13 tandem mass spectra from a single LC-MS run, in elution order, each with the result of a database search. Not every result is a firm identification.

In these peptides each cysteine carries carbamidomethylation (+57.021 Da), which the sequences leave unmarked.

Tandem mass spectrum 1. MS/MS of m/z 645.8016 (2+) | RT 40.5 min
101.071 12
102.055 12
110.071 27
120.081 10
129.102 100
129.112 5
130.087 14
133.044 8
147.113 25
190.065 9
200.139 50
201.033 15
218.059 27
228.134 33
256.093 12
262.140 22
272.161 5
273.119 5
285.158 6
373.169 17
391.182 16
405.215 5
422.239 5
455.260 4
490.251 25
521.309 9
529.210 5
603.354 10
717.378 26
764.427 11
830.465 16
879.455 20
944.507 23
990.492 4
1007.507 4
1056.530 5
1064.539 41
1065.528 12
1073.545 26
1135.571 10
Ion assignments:
147.113,y1 +K
262.140,y2 +D
391.182,y3 +Q[Deamidated]
490.251,y4 +V
717.378,y6 +NI
830.465,y7 +L
944.507,y8 +N
1073.545,y9 +E
218.059,b2 +GC
129.102,y1-H2O
130.087,y1-NH3
373.169,y3-H2O
1056.530,y9-NH3
190.065,a2
455.260,internal NLNI
102.055,imm(E)
133.044,imm(C(cam))
Ranking:
1. GCENLNIVQ[Deamidated]DK, firm
Modified residues: deamidation on Q9 | Molecular formula: C52H87N15O21S | Mass error: -2.7 ppm | Backbone bonds with an ion: 8 of 10 | Source protein: FMR1-interacting protein NUFIP2 (NUFIP2, Q7Z417) | Location: 233-243 | Order not shown by the fragments: G1-C2, N6-I7

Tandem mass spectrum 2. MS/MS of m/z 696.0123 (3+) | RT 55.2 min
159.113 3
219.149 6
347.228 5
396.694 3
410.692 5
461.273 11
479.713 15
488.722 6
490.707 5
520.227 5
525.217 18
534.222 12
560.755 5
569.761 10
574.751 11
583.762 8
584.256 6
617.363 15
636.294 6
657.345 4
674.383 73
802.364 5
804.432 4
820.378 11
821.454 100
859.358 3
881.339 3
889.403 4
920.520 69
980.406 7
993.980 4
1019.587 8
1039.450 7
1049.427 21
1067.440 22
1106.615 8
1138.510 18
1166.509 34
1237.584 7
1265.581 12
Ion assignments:
347.228,y3 +SIK
461.273,y4 +N
617.363,y6 +GV
674.383,y7 +G
821.454,y8 +F
920.520,y9 +V
1019.587,y10 +V
1106.615,y11 +S
993.980,y18^2+
636.294,b5
820.378,b7 +PS
410.692,b7^2+
980.406,b8 +C
490.707,b8^2+
1067.440,b9 +S
534.222,b9^2+
1166.509,b10 +V
583.762,b10^2+
1265.581,b11 +V
804.432,y8-NH3
802.364,b7-H2O
1049.427,b9-H2O
525.217,b9-H2O^2+
574.751,b10-H2O^2+
1039.450,a9
1138.510,a10
1237.584,a11
Ranking:
1. VGYRCPSCSVVFGGVNSIK, firm
Modified residues: only the fixed ones | Molecular formula: C90H144N26O27S2 | Mass error: +0.7 ppm | Backbone bonds with an ion: 11 of 18 | Source protein: Zinc finger protein 687 (ZNF687, Q8N1G0) | Location: 762-780 | Order not shown by the fragments: G2-C5, P6-S7, G14-V15, S17-K19

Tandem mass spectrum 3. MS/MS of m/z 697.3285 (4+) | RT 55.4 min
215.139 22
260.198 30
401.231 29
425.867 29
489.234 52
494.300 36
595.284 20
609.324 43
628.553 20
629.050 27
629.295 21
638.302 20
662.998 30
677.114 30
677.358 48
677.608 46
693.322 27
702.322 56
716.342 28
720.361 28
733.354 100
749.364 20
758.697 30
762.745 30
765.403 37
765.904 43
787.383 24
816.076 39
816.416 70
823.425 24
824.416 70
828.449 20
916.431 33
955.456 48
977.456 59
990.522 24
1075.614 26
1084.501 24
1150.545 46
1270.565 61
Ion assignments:
260.198,y2 +IK
494.300,y4 +SF
609.324,y5 +N[Deamidated]
824.416,y7 +SQ
955.456,y8 +M
1084.501,y9 +E
1270.565,y11 +GE
977.456,b9
489.234,b9^2+
638.302,b12^2+ +PNS
425.867,b12^3+
787.383,b15^2+ +QIG
916.431,b17^2+ +EE
720.361,y6-NH3
629.295,b12-H2O^2+
693.322,b13-H2O^2+
Ranking:
1. HSTPHAAFQPNSQIGEEMSQN[Deamidated]SFIK, good
Modified residues: deamidation on N21 | Molecular formula: C120H180N34O41S | Mass error: +3.0 ppm | Backbone bonds with an ion: 10 of 24 | Source protein: Apoptotic chromatin condensation inducer in the nucleus (ACIN1, Q9UKV3) | Location: 114-138 | Order not shown by the fragments: H1-Q9, P10-S12, Q13-I14, S19-Q20, S22-F23, I24-K25

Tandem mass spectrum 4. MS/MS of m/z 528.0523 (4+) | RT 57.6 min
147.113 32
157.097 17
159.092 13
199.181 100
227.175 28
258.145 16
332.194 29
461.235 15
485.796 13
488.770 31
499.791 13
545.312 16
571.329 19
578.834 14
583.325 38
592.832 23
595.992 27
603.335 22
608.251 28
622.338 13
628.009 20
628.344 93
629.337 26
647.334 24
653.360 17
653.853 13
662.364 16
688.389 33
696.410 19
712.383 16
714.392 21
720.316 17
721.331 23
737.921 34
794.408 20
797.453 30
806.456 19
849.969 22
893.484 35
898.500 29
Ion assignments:
147.113,y1 +K
332.194,y3 +GQ
461.235,y4 +E
647.334,y6 +SV
794.408,y7 +F
688.389,y12^2+
737.921,y13^2+ +V
806.456,y14^2+ +H
849.969,y15^2+ +S
893.484,y16^2+ +S
595.992,y16^3+
628.344,y17^3+ +P
227.175,b2 +LL
258.145,y2-NH3
797.453,y14-H2O^2+
199.181,a2
Ranking:
1. LLPSSHVARLQIFSVEGQK, firm
Modified residues: none | Molecular formula: C95H157N27O27 | Mass error: +2.8 ppm | Backbone bonds with an ion: 11 of 18 | Source protein: Structural maintenance of chromosomes flexible hinge domain-containing protein 1 (SMCHD1, A6NHR9) | Location: 1030-1048 | Order not shown by the fragments: A8-I12, S14-V15, G17-Q18

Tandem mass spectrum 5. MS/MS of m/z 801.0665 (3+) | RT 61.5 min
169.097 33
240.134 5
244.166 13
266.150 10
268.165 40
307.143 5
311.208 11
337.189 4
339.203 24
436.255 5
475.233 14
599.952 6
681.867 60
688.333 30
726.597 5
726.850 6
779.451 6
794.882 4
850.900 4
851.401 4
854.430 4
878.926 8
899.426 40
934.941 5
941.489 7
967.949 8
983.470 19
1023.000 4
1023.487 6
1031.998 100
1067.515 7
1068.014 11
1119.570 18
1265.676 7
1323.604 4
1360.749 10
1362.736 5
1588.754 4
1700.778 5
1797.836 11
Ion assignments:
307.143,y2 +CK
475.233,y4 +PA
1700.778,y14
850.900,y14^2+
1797.836,y15 +P
899.426,y15^2+
934.941,y16^2+ +A
983.470,y17^2+ +P
1031.998,y18^2+ +P
1067.515,y19^2+ +A
169.097,b2 +PA
268.165,b3 +V
339.203,b4 +A
436.255,b5 +P
1023.487,y18-NH3^2+
311.208,a4
266.150,internal APP
337.189,internal APPA
851.401,y14^2+ 13C
1068.014,y19^2+ 13C
Ranking:
1. PAVAPPAPPSSSQLCRYFPACK, good
Modified residues: only the fixed ones | Molecular formula: C107H165N29O30S2 | Mass error: +2.4 ppm | Backbone bonds with an ion: 9 of 21 | Source protein: Zinc finger CCCH domain-containing protein 14 (ZC3H14, Q6PJT7) | Location: 668-689 | Order not shown by the fragments: P1-A2, P9-F18, P19-A20, C21-K22

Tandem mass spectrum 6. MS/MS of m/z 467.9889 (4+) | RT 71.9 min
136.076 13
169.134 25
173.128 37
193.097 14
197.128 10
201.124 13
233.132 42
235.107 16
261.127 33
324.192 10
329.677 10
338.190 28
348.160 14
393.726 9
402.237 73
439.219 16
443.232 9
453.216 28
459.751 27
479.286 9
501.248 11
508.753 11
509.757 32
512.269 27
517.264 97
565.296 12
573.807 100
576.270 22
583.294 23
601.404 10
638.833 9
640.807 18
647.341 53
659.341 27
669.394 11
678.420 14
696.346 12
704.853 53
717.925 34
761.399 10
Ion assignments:
402.237,y6^2+
459.751,y7^2+ +D
517.264,y8^2+ +D
573.807,y9^2+ +L
647.341,y10^2+ +F
704.853,y11^2+ +D
761.399,y12^2+ +L
261.127,b2 +M[Oxidation]L
348.160,b3 +S
576.270,b5 +LD
393.726,y6-NH3^2+
508.753,y8-NH3^2+
565.296,y9-NH3^2+
638.833,y10-NH3^2+
696.346,y11-NH3^2+
197.128,b2-CH4SO
443.232,b4-H2O
512.269,b5-CH4SO
659.341,b6-CH4SO
233.132,a2
173.128,internal LS-CO
201.124,internal LS
Ranking:
1. M[Oxidation]LSLDFLDDVRRMNK, firm
Modified residues: oxidation on M1 | Molecular formula: C79H133N23O25S2 | Mass error: -1.0 ppm | Backbone bonds with an ion: 8 of 14 | Source protein: Signal peptidase complex catalytic subunit SEC11A (SEC11A, P67812) | Location: 1-15 | Order not shown by the fragments: M1-L2, V10-K15

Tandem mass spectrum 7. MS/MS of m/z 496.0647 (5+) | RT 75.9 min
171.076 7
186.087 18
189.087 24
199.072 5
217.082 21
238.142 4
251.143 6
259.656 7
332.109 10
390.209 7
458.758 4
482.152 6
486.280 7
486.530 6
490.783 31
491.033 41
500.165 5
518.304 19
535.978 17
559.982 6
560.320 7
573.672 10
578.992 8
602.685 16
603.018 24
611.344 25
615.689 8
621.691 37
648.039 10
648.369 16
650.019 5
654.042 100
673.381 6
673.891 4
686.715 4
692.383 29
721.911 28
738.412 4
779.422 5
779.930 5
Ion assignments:
518.304,y4
259.656,y4^2+
535.978,y13^3+
573.672,y14^3+ +L
602.685,y15^3+ +S
621.691,y16^3+ +G
654.042,y17^3+ +P
692.383,y18^3+ +D
186.087,b2 +GQ
251.143,y4-NH3^2+
738.412,y12-NH3^2+
500.165,b5-NH3
189.087,internal SE-CO
199.072,internal SE-H2O
217.082,internal SE
332.109,internal SED
603.018,y15^3+ 13C
Ranking:
1. GQSEDPGSLLSLFRRLSDQRSK, good
Modified residues: none | Molecular formula: C104H174N34O36 | Mass error: +1.7 ppm | Backbone bonds with an ion: 8 of 21 | Source protein: Amino acid transporter heavy chain SLC3A2 (SLC3A2, P08195) | Location: 511-532 | Order not shown by the fragments: G1-Q2, S3-E4, L10-D18, Q19-K22

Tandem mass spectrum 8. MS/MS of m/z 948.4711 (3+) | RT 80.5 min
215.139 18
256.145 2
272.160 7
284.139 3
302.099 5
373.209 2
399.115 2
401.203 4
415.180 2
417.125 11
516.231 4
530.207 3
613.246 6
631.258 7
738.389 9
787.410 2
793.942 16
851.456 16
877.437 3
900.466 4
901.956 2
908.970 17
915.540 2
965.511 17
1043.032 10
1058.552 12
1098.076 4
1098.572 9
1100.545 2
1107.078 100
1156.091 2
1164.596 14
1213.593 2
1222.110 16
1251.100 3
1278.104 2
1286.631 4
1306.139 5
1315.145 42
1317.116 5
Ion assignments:
793.942,y13^2+
851.456,y14^2+ +D
908.970,y15^2+ +D
965.511,y16^2+ +L
1058.552,y17^2+ +W
1107.078,y18^2+ +P
1164.596,y19^2+ +D
1222.110,y20^2+ +D
1286.631,y21^2+ +E
1315.145,y22^2+ +G
215.139,b2 +TL
272.160,b3 +G
401.203,b4 +E
516.231,b5 +D
631.258,b6 +D
1098.076,y18-H2O^2+
1098.572,y18-NH3^2+
1213.593,y20-NH3^2+
1278.104,y21-NH3^2+
1306.139,y22-H2O^2+
613.246,b6-H2O
373.209,a4
256.145,internal PW-CO
284.139,internal PW
302.099,internal GED
415.180,internal LGED
417.125,internal GEDD
Ranking:
1. TLGEDDPWLDDTAAWIERSRQLQK, good
Modified residues: none | Molecular formula: C124H191N35O42 | Mass error: +1.0 ppm | Backbone bonds with an ion: 10 of 23 | Source protein: U4/U6.U5 tri-snRNP-associated protein 1 (SART1, O43290) | Location: 189-212 | Order not shown by the fragments: T1-L2, T12-K24

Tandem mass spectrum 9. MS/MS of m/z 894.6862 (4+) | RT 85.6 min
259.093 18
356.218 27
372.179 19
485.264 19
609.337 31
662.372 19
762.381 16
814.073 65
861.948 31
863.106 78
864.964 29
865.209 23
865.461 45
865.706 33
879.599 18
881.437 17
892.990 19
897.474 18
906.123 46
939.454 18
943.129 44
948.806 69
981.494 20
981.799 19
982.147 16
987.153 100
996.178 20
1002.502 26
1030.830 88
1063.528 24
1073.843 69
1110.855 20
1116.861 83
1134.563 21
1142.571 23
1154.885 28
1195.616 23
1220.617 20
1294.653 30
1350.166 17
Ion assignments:
609.337,y5
1142.571,y19^2+
1220.617,y21^2+ +GV
814.073,y21^3+
863.106,y22^3+ +F
906.123,y23^3+ +E
948.806,y24^3+ +Q
987.153,y25^3+ +D
1030.830,y26^3+ +M
1073.843,y27^3+ +E
1116.861,y28^3+ +E
356.218,b3 +LLE
485.264,b4 +E
1350.166,y23-NH3^2+
259.093,internal EE
372.179,internal LEE
Ranking:
1. LLEEMDQEFGVSTLVEEEFGQRRQDLYSAR as its M+1 isotope, good
Modified residues: none | Molecular formula: C154H240N42O54S | Backbone bonds with an ion: 10 of 29 | Source protein: U4/U6.U5 tri-snRNP-associated protein 1 (SART1, O43290) | Location: 223-252 | Order not shown by the fragments: G10-V11, S12-D25, L26-R30

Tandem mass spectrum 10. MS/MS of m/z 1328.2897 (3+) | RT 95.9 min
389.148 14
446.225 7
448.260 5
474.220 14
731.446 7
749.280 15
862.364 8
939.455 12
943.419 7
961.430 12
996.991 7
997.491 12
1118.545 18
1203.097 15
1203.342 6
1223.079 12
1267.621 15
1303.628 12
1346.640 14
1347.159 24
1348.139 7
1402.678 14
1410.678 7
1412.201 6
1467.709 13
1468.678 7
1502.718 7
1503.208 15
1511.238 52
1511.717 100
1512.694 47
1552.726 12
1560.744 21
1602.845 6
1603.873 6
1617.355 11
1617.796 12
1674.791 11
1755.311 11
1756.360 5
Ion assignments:
448.260,y4
731.446,y7 +VLA
1602.845,y15
939.455,y17^2+ +CD
996.991,y18^2+ +D
1203.097,y22^2+
1267.621,y23^2+ +E
1346.640,y25^2+ +SA
1410.678,y26^2+ +Q
1467.709,y27^2+ +N
1511.238,y28^2+ +S
1560.744,y29^2+ +V
1674.791,y31^2+ +DL
474.220,b5
749.280,b7 +CD
862.364,b8 +L
961.430,b9 +V
1502.718,y28-NH3^2+
943.419,b9-H2O
446.225,a5
389.148,internal DLC
997.491,y18^2+ 13C
1503.208,y28-NH3^2+ 13C
Ranking:
1. ASSDLCDLVSNQSAEGLLEDCDLFGPARDDVLAMAVK as its M+1 isotope, fair
2. ASSDLCDLVSN[Deamidated]QSAEGLLEDCDLFGPARDDVLAMAVK, speculative
Either deamidation, or the instrument picked a heavier isotope.
Source protein: Zinc finger MYM-type protein 3 (ZMYM3, Q14202) | Location: 948-984

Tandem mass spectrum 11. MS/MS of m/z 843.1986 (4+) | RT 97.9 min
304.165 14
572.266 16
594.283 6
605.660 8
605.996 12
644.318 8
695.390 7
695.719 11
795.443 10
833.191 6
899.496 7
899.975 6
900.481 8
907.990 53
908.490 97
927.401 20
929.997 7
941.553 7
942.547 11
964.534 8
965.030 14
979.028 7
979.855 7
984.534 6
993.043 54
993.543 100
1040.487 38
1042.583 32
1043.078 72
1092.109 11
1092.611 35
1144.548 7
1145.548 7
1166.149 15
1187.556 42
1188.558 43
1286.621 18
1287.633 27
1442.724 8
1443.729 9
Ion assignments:
907.990,y16^2+
605.660,y16^3+
964.534,y17^2+ +L
993.043,y18^2+ +G
1042.583,y19^2+ +V
695.390,y19^3+
1092.109,y20^2+ +V
304.165,b2 +[Carbamyl]-FL
572.266,b4 +MH
927.401,b7 +PEE
1040.487,b8 +L
1187.556,b9 +F
594.283,b9^2+
1286.621,b10 +V
1442.724,b12 +VG
984.534,y18-NH3^2+
605.996,y16^3+ 13C
695.719,y19^3+ 13C
908.490,y16^2+ 13C
965.030,y17^2+ 13C
993.543,y18^2+ 13C
1043.078,y19^2+ 13C
1188.558,b9 13C
1287.633,b10 13C
1443.729,b12 13C
Ranking:
1. [Carbamyl]-FLMHPEELFVVGLPEGISLRRPNCFGIAK, good
Modified residues: carbamylation on the N-terminus | Molecular formula: C154H241N41O40S2 | Mass error: +3.8 ppm | Backbone bonds with an ion: 9 of 28 | Source protein: General transcription factor II-I repeat domain-containing protein 1 (GTF2IRD1, Q9UHL9) | Location: 594-622 | Order not shown by the fragments: F1-L2, M3-H4, P5-E7, P14-K29

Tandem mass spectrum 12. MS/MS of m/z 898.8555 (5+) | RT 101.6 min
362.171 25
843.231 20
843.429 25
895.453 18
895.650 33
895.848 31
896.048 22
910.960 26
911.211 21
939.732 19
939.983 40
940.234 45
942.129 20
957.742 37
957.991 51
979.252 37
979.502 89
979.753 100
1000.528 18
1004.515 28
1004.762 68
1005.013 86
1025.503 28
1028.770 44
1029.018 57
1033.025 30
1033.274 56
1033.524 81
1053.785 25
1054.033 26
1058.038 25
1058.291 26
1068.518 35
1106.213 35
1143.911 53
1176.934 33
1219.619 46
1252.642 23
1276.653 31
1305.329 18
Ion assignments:
942.129,y24^3+
1025.503,y26^3+ +HI
1068.518,y27^3+ +E
1106.213,y28^3+ +I
1143.911,y29^3+ +L
1176.934,y30^3+ +V
1219.619,y31^3+ +Q
1252.642,y32^3+ +V
1305.329,y34^3+ +SA
362.171,b3 +FDV
1033.524,b19^2+
910.960,b17-NH3^2+
895.453,parent-NH3^5+
895.650,parent-NH3^5+ 13C
895.848,parent-NH3^5+ 13C2
896.048,parent-NH3^5+ 13C3
Ranking:
1. FDVNTSAVQVLIEHIGNLDRAYEFAERCNEPAVWSQLAK, good
Modified residues: only the fixed ones | Molecular formula: C199H305N55O62S | Mass error: +6.4 ppm | Backbone bonds with an ion: 11 of 38 | Source protein: Clathrin heavy chain 1 (CLTC, Q00610) | Location: 1075-1113 | Order not shown by the fragments: F1-V3, N4-T5, S6-A7, H14-I15, G16-D19, R20-K39

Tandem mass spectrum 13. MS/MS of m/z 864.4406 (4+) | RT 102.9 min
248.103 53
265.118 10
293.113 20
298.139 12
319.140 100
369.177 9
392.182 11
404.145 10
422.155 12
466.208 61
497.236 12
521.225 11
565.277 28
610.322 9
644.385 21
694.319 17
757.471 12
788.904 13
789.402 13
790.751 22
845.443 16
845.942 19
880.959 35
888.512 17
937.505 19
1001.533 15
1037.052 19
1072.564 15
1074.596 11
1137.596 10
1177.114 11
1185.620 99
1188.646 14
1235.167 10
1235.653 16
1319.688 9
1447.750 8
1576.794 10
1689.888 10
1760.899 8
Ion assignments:
644.385,y6
757.471,y7 +L
888.512,y8 +M
1188.646,y11 +NSV
1319.688,y12 +M
1447.750,y13 +Q
1576.794,y14 +E
788.904,y14^2+
1689.888,y15 +L
845.443,y15^2+
1760.899,y16 +A
880.959,y16^2+
937.505,y17^2+ +L
1001.533,y18^2+ +Q
1037.052,y19^2+ +A
1072.564,y20^2+ +A
1185.620,y22^2+ +PE
790.751,y22^3+
248.103,b2 +[Carbamyl]-GF
319.140,b3 +A
466.208,b4 +F
565.277,b5 +V
694.319,b6 +E
1177.114,y22-NH3^2+
265.118,internal EY-CO
293.113,internal EY
298.139,internal PEA
369.177,internal PEAA
392.182,internal VEY
404.145,internal EYE-H2O
422.155,internal EYE
497.236,internal PEAAQ
521.225,internal VEYE
610.322,internal PEAAQL
789.402,y14^2+ 13C
845.942,y15^2+ 13C
Ranking:
1. [Carbamyl]-GFAFVEYEVPEAAQLALEQMNSVMLGGRNIK, good
Modified residues: carbamylation on the N-terminus | Molecular formula: C153H240N40O47S2 | Mass error: +7.9 ppm | Backbone bonds with an ion: 19 of 30 | Source protein: Poly(U)-binding-splicing factor PUF60 (PUF60, Q9UHX1) | Location: 171-201 | Order not shown by the fragments: G1-F2, Y7-V9, P10-E11, N21-V23, G26-K31

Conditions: The specimen is from Homo sapiens. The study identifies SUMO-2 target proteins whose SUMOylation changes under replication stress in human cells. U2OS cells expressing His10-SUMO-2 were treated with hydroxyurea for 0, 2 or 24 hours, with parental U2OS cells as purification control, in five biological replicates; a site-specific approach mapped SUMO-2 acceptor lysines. The proteins were cleaved with trypsin. These are HCD spectra.